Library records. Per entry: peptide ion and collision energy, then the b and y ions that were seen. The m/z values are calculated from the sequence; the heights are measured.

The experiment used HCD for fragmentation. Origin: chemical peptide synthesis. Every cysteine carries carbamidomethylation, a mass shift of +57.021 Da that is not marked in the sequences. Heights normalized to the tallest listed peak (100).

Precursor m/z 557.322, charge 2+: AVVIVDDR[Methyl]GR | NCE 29
171.113 / 65 <b2>; 175.119 / 14 <y1>; 232.140 / 9 <y2>; 270.181 / 100 <b3>; 316.659 / 8 <y5^2+>;
366.193 / 11 <y6^2+>; 383.265 / 52 <b4>; 402.257 / 87 <y3>; 422.735 / 29 <y7^2+>; 472.270 / 90 <y8^2+>;
482.334 / 15 <b5>; 517.284 / 37 <y4>; 521.804 / 17 <y9^2+>; 597.361 / 9 <b6>; 632.311 / 16 <y5>;
712.388 / 18 <b7>; 731.379 / 18 <y6>; 844.464 / 15 <y7>; 939.526 / 8 <b9>; 943.532 / 9 <y8>

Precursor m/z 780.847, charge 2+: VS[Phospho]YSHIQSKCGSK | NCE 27
147.113 / 14 <y1>; 234.145 / 12 <y2>; 291.166 / 21 <y3>; 451.197 / 40 <y4>; 522.766 / 34 <y9^2+>;
566.282 / 34 <y10^2+>; 579.292 / 17 <y5>; 647.814 / 61 <y11^2+>; 664.279 / 10 <b11^2+>; 666.324 / 49 <y6>;
707.795 / 11 <b12^2+>; 794.383 / 100 <y7>; 907.467 / 59 <y8>; 1044.526 / 31 <y9>; 1131.557 / 28 <y10>

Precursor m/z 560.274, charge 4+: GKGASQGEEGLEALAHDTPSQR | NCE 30
175.119 / 6 <y1>; 186.124 / 12 <b2>; 244.135 / 5 <y4^2+>; 265.140 / 3 <b6^2+>; 293.651 / 1 <b7^2+>;
314.182 / 11 <b4>; 358.172 / 4 <b8^2+>; 390.210 / 2 <y3>; 401.214 / 7 <b5>; 420.702 / 24 <y7^2+>;
422.693 / 2 <b9^2+>; 451.204 / 2 <b10^2+>; 456.220 / 25 <y8^2+>; 487.262 / 29 <y4>; 512.762 / 25 <y9^2+>;
529.273 / 13 <b6>; 548.281 / 72 <y10^2+>; 586.294 / 19 <b7>; 588.310 / 24 <y5>; 612.802 / 98 <y11^2+>;
613.294 / 56 <y17^3+>; 669.344 / 25 <y12^2+>; 697.855 / 100 <y13^2+>; 703.337 / 30 <y6>; 715.337 / 23 <b8>;
762.376 / 48 <y14^2+>; 826.897 / 5 <y15^2+>; 840.396 / 29 <y7>; 844.380 / 8 <b9>; 855.408 / 15 <y16^2+>;
901.401 / 18 <b10>; 911.433 / 24 <y8>; 1014.485 / 4 <b11>; 1024.517 / 7 <y9>; 1095.554 / 5 <y10>

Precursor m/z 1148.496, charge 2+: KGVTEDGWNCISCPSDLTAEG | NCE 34
205.082 / 31 <y2>; 276.119 / 20 <y3>; 285.192 / 33 <b3>; 377.167 / 23 <y4>; 386.240 / 20 <b4>;
515.282 / 37 <b5>; 574.245 / 53 <b10^2+>; 630.309 / 100 <b6>; 674.304 / 29 <b12^2+>; 687.331 / 20 <b7>;
789.362 / 72 <y8>; 873.410 / 83 <b8>; 987.453 / 76 <b9>; 1147.484 / 67 <b10>; 1260.568 / 72 <b11>;
1347.600 / 31 <b12>; 1507.630 / 18 <b13>

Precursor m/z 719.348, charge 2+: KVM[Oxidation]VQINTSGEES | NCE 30
106.050 / 43 <y1>; 228.171 / 9 <b2>; 235.092 / 43 <y2>; 358.212 / 9 <b6^2+>; 364.135 / 9 <y3>;
375.206 / 26 <b3>; 415.234 / 9 <b7^2+>; 465.758 / 43 <b8^2+>; 474.274 / 43 <b4>; 508.189 / 17 <y5>;
602.333 / 57 <b5>; 715.417 / 100 <b6>; 723.279 / 17 <y7>; 829.460 / 57 <b7>; 836.363 / 9 <y8>;
930.508 / 26 <b8>; 1017.540 / 35 <b9>; 1074.561 / 35 <b10>; 1203.604 / 61 <b11>

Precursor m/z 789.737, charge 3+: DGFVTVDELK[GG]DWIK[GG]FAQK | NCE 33
147.113 / 20 <y1>; 173.056 / 9 <b2>; 247.142 / 7 <y4^2+>; 275.171 / 15 <y2>; 320.124 / 100 <b3>;
346.208 / 28 <y3>; 419.193 / 10 <b4>; 493.277 / 44 <y4>; 520.240 / 10 <b5>; 696.375 / 12 <y9^2+>;
735.415 / 55 <y5>; 752.917 / 16 <y10^2+>; 817.438 / 8 <y11^2+>; 848.499 / 29 <y6>; 874.952 / 22 <y12^2+>;
924.486 / 18 <y13^2+>; 975.010 / 35 <y14^2+>; 1024.544 / 19 <y15^2+>; 1034.578 / 31 <y7>; 1149.605 / 50 <y8>;
1391.743 / 24 <y9>; 1504.827 / 7 <y10>

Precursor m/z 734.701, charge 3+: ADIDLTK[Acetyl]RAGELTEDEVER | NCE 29
175.119 / 9 <y1>; 187.071 / 14 <b2>; 300.155 / 9 <b3>; 304.162 / 3 <y2>; 403.230 / 5 <y3>;
415.182 / 18 <b4>; 439.199 / 3 <y7^2+>; 478.264 / 1 <b8^2+>; 513.783 / 3 <b9^2+>; 528.266 / 5 <b5>;
532.273 / 15 <y4>; 542.293 / 2 <b10^2+>; 606.815 / 5 <b11^2+>; 629.314 / 3 <b6>; 647.299 / 19 <y5>;
702.342 / 15 <y12^2+>; 776.342 / 21 <y6>; 787.394 / 21 <y13^2+>; 837.918 / 68 <y14^2+>; 877.390 / 40 <y7>;
894.460 / 50 <y15^2+>; 951.974 / 100 <y16^2+>; 955.521 / 3 <b8>; 990.474 / 14 <y8>; 1008.516 / 20 <y17^2+>;
1026.558 / 5 <b9>; 1066.029 / 5 <y18^2+>; 1083.579 / 4 <b10>; 1119.516 / 4 <y9>; 1176.538 / 6 <y10>;
1212.622 / 12 <b11>; 1247.575 / 3 <y11>; 1325.706 / 3 <b12>

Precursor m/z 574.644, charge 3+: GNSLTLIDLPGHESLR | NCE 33
172.072 / 32 <b2>; 175.119 / 6 <y1>; 259.104 / 26 <b3>; 288.203 / 1 <y2>; 321.172 / 13 <y5^2+>;
349.683 / 4 <y6^2+>; 372.188 / 2 <b4>; 375.235 / 9 <y3>; 398.209 / 76 <y7^2+>; 454.751 / 34 <y8^2+>;
473.235 / 2 <b5>; 504.278 / 9 <y4>; 512.265 / 17 <y9^2+>; 568.807 / 35 <y10^2+>; 625.349 / 19 <y11^2+>;
641.337 / 6 <y5>; 675.872 / 22 <y12^2+>; 698.358 / 13 <y6>; 732.414 / 4 <y13^2+>; 775.930 / 3 <y14^2+>;
795.411 / 100 <y7>; 908.495 / 14 <y8>; 1023.522 / 28 <y9>; 1136.606 / 12 <y10>; 1249.690 / 2 <y11>

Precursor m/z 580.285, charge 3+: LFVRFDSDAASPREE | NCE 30
261.160 / 28 <b2>; 265.632 / 27 <y4^2+>; 309.148 / 13 <y5^2+>; 389.716 / 2 <b6^2+>; 433.204 / 5 <y3>;
490.745 / 21 <b8^2+>; 526.264 / 12 <b9^2+>; 530.257 / 97 <y4>; 617.289 / 100 <y5>; 688.326 / 72 <y6>;
690.313 / 11 <y12^2+>; 739.847 / 75 <y13^2+>; 759.363 / 20 <y7>; 778.425 / 12 <b6>; 813.381 / 39 <y14^2+>;
865.457 / 7 <b7>; 874.390 / 6 <y8>; 961.422 / 4 <y9>; 980.484 / 51 <b8>; 1051.521 / 32 <b9>;
1122.558 / 9 <b10>

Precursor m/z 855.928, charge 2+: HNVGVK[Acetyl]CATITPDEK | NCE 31
147.113 / 9 <y1>; 252.109 / 55 <b2>; 276.155 / 44 <y2>; 351.178 / 12 <b3>; 488.235 / 100 <y4>;
507.267 / 14 <b5>; 589.283 / 38 <y5>; 677.373 / 27 <b6>; 1034.482 / 13 <y9>; 1122.572 / 11 <b10>;
1204.588 / 14 <y10>; 1223.620 / 16 <b11>; 1360.678 / 28 <y12>; 1459.746 / 12 <y13>

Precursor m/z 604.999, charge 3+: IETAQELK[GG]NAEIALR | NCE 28
175.119 / 8 <y1>; 243.134 / 48 <b2>; 288.203 / 6 <y2>; 344.182 / 8 <b3>; 359.240 / 22 <y3>;
393.727 / 1 <y7^2+>; 415.219 / 2 <b4>; 472.324 / 26 <y4>; 514.796 / 14 <y8^2+>; 543.277 / 8 <b5>;
571.338 / 8 <y9^2+>; 601.367 / 35 <y5>; 606.815 / 1 <b10^2+>; 635.859 / 5 <y10^2+>; 671.336 / 2 <b11^2+>;
672.320 / 4 <b6>; 672.404 / 20 <y6>; 699.889 / 12 <y11^2+>; 735.407 / 17 <y12^2+>; 785.404 / 10 <b7>;
785.931 / 75 <y13^2+>; 786.447 / 100 <y7>; 850.452 / 24 <y14^2+>; 1027.542 / 2 <b8>; 1028.585 / 15 <y8>;
1141.669 / 8 <y9>; 1212.622 / 2 <b10>; 1270.711 / 7 <y10>

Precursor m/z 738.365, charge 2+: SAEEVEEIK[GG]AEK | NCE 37
147.113 / 21 <y1>; 159.076 / 100 <b2>; 276.155 / 14 <y2>; 288.119 / 66 <b3>; 347.193 / 42 <y3>;
417.162 / 46 <b4>; 516.230 / 6 <b5>; 589.330 / 98 <y4>; 702.414 / 44 <y5>; 831.457 / 40 <y6>;
960.500 / 91 <y7>; 1059.568 / 52 <y8>; 1188.611 / 22 <y9>; 1317.653 / 7 <y10>

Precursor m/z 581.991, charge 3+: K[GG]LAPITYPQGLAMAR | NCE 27
175.119 / 4 <y1>; 246.156 / 1 <y2>; 356.229 / 3 <b2>; 369.729 / 3 <b6^2+>; 373.703 / 2 <y7^2+>;
377.197 / 4 <y3>; 422.229 / 100 <y8^2+>; 427.266 / 13 <b3>; 448.234 / 10 <y4>; 499.787 / 1 <b8^2+>;
503.761 / 11 <y9^2+>; 524.319 / 1 <b4>; 561.318 / 6 <y5>; 618.339 / 42 <y6>; 637.403 / 10 <b5>;
659.353 / 2 <y12^2+>; 694.871 / 1 <y13^2+>; 738.451 / 34 <b6>; 746.398 / 20 <y7>; 843.451 / 74 <y8>;
901.514 / 39 <b7>; 1006.514 / 4 <y9>; 1107.562 / 2 <y10>